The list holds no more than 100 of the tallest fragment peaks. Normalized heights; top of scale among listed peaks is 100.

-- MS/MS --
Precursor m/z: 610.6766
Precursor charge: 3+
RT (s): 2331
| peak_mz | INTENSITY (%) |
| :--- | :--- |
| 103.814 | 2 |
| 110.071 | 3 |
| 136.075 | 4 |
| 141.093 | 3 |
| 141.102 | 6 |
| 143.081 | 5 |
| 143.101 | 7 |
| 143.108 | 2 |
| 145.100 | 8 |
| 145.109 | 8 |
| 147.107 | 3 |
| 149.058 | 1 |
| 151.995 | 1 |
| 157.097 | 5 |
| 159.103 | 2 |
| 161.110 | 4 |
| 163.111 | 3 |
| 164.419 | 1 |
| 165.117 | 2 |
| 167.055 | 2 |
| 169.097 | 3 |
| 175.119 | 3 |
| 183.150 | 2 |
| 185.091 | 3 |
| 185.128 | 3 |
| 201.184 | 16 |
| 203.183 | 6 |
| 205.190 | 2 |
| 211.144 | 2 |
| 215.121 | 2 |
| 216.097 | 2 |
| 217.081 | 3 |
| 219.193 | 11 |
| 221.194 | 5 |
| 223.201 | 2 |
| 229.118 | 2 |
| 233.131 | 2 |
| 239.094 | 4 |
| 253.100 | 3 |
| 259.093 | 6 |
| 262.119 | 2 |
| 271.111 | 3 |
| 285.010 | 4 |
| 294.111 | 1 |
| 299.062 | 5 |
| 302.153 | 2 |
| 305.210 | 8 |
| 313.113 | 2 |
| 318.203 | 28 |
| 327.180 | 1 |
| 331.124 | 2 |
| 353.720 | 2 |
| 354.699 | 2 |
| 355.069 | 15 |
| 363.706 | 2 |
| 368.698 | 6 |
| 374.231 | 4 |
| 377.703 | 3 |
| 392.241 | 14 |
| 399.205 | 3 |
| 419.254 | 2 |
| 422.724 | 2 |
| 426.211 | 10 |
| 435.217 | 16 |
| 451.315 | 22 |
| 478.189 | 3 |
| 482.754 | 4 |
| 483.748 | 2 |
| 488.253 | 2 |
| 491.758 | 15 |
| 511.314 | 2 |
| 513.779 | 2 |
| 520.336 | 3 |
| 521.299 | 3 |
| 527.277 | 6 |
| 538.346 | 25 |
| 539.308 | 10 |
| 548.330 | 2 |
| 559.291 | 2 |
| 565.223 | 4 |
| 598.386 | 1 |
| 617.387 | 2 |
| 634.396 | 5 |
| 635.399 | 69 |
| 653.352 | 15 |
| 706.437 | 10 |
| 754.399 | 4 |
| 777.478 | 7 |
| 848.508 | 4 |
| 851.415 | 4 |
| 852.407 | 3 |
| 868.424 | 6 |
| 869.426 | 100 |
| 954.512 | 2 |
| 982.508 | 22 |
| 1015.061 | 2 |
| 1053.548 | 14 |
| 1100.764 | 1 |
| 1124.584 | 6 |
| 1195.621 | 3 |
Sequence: (+304.21)-SFNTDLAAAPSK(+304.21)
Confidence: 0.99
Modified residues: an iTRAQ 8-plex tag on the N-terminus and an iTRAQ 8-plex tag on K12
Molecular formula: C67[13C]14H132N20[15N]2O25
Calculated mass: 1829.0144 Da
Share of listed intensity explained: 62%
Cleavages seen: 11 of 11
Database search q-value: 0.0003
Measured neutral mass: 1829.008 Da
Fragment matches: 141.10 AP-CO internal; 143.08 AA internal; 157.10 PS-CO internal; 169.10 AP internal; 185.09 PS internal; 185.13 LA internal; 216.10 NT internal; 217.08 TD internal; 229.12 DL internal; 262.12 FN internal; 305.21 cleaved tag; 313.11 NTD-H2O internal; 318.20 y3++; 331.12 NTD internal; 353.72 y4++; 392.24 b1; 451.32 y1; 478.19 FNTD internal; 511.31 a2; 520.34 y2-H2O; 521.30 b2-H2O; 538.35 y2; 539.31 b2; 617.39 y3-H2O; 635.40 y3; 653.35 b3; 706.44 y4; 754.40 b4; 777.48 y5; 848.51 y6; 851.42 b5-H2O; 869.43 b5; 954.51 a6; 982.51 b6; 1053.55 b7; 1124.58 b8; 1195.62 b9

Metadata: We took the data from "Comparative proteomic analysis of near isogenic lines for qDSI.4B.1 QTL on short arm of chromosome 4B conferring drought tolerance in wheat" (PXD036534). Source species: Triticum aestivum. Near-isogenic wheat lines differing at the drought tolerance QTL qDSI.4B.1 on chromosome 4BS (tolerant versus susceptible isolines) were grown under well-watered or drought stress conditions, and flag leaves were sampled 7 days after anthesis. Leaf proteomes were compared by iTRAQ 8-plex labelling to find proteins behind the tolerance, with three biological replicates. The sample: strain: near-isogenic line pair qDSI.4B.1-8; material: flag leaf; time: 7 days after anthesis; fraction: 8. Enzyme used for proteolysis: trypsin. The measurements were made on Q Exactive HF.